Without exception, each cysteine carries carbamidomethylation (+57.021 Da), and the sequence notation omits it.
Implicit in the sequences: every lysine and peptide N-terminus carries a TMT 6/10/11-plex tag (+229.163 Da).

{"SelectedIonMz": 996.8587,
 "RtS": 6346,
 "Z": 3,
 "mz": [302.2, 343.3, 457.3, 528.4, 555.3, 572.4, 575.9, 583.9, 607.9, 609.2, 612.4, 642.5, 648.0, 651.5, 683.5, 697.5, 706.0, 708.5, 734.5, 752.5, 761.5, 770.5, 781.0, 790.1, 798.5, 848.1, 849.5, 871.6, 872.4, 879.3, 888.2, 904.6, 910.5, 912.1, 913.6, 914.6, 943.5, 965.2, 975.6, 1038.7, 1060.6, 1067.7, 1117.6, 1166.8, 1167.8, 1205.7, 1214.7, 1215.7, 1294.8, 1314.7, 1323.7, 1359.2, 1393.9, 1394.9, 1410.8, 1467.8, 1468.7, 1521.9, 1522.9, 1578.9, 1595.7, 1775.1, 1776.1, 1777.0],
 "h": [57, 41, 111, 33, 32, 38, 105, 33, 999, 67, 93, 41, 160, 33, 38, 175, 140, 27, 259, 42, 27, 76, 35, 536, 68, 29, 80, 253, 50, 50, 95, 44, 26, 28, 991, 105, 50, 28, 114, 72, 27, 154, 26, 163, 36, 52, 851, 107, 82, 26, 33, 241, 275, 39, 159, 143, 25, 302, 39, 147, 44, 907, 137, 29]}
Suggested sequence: AVQGGGATPVVGAVQGPVPGM(ox)PPM(ox)TQAPR
Match confidence: confident
PTMs: oxidation on M21 and oxidation on M24 | Mass error: +0.6 ppm | Explained intensity: 91% | Cleavages seen: 18 of 28 | Protein's organism: Homo sapiens
Fragment annotation:
* 607.9 = y11^2
* 913.6 = y8
* 1775.1 = b18
* 1214.7 = y11
* 790.1 = b16^2
* 1521.9 = b15
* 1393.9 = b14
* 734.5 = y14^2
* 871.6 = b8
* 1359.2 = b27^2
* 697.5 = b14^2
* 1166.8 = b11
* 648.0 = b13^2
* 1410.8 = y13
* 1067.7 = b10
* 1578.9 = b16
* 1467.8 = y14
* 706.0 = y13^2
* 1776.1 = b18 isotope
* 457.3 = y8^2
* 1215.7 = y11 isotope
* 914.6 = y8 isotope
* 888.2 = b18^2
* 612.4 = b12^2
* 1294.8 = b13
* 770.5 = b7
* 1038.7 = b21^2
* 1205.7 = b12-18
* 879.3 = b18-18^2
* 872.4 = b8 isotope
* 1595.7 = y15
* 642.5 = b5
* 343.3 = y3
* 1522.9 = b15 isotope
* 1394.9 = b14 isotope
* 572.4 = y5
* 1167.8 = b11 isotope
* 781.0 = b16-18^2
* 528.4 = b3
* 1323.7 = b26^2
* 848.1 = y16^2
* 912.1 = y18^2
* 965.2 = b20^2
* 761.5 = b15^2
* 1060.6 = y9
* 1117.6 = y10
* 1314.7 = b26-18^2
* 1468.7 = y14 isotope

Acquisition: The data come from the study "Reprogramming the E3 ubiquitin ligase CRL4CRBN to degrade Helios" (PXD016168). In terms of species, the sample is from Homo sapiens. Recorded for this sample: run type: fraction series; strain: Jurkat; material: cells; health: T-cell acute lymphoblastic leukemia cell line; time: 4 hours; tmt channels: vehicle (DMSO) x3, ALV1 1 µM, ALV2 1 µM; fraction: 20. Protein cleavage by trypsin. Instrument and fragmentation method: Orbitrap Fusion Lumos, CID. Expect fragment mass errors of up to 0.5 m/z.